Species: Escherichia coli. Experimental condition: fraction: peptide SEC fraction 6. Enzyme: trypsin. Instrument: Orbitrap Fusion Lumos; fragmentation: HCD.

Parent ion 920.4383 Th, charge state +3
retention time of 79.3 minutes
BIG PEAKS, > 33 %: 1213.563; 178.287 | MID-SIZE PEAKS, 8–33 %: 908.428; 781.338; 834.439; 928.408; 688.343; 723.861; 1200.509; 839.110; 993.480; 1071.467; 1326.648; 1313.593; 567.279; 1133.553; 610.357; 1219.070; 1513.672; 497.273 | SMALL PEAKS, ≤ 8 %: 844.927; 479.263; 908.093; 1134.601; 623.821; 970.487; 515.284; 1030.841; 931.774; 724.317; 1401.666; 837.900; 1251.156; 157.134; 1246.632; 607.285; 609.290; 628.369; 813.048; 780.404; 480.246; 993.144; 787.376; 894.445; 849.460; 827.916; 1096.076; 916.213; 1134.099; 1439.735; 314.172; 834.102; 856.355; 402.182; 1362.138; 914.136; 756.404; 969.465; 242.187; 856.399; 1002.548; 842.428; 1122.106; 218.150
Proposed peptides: not identified
Precursor neutral mass: 2758.293 Da